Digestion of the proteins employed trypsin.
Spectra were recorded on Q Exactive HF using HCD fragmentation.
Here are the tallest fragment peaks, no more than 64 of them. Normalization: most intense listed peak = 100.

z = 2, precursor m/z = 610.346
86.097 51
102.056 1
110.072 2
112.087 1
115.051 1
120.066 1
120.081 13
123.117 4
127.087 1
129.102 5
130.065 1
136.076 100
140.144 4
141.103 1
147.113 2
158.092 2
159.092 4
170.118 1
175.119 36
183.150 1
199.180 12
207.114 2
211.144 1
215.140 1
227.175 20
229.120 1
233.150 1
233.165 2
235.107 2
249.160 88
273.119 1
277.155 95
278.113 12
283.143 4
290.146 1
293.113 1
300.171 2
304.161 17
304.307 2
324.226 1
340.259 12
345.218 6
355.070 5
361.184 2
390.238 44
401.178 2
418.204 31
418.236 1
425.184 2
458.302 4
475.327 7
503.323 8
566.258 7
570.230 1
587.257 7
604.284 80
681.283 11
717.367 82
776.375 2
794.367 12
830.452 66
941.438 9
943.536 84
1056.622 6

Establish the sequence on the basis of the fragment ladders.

The uncharged mass of the precursor at m/z 610.346 (2+) is 1218.677 Da.

y ladder, starting at 19.018 for water plus a proton, read from the C-terminus:
y1 175.119: +156.101 = R
y2 290.146: +115.027 = D
y3 361.184: +71.038 = A
y4 418.204: +57.020 = G
y5 604.284: +186.080 = W
y6 717.367: +113.083 = L/I
y7 830.452: +113.085 = L/I
y8 943.536: +113.084 = L/I
y9 1056.622: +113.086 = L/I
From the last y ion to the intact peptide (MH+): 163.06 = Y

From the N-terminus, the b series, with one proton (1.007) as its origin:
b2 277.155: +276.148 = a gap, perhaps L/I + Y
b3 390.238: +113.083 = L/I
b4 503.323: +113.085 = L/I

YLLLLWGADR is the matched peptide, and its calculated mass is 1218.676 Da. The ladders do not distinguish L from I.

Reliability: firm, 99%
Fragment annotation:
ion	m/z
immonium L/I	86.097
immonium R-NH3	112.087
immonium Y	136.076
y1-NH3	158.092
immonium W	159.092
y1	175.119
internal LL-CO	199.180
internal LL	227.175
a2	249.160
y2-NH3	273.119
b2	277.155
y2	290.146
internal LW	300.171
internal LLL	340.259
y3	361.184
b3	390.238
y4-NH3	401.178
y4	418.204
a4	475.327
b4	503.323
y5-NH3	587.257
y5	604.284
y6	717.367
y7	830.452
y8	943.536
y9	1056.622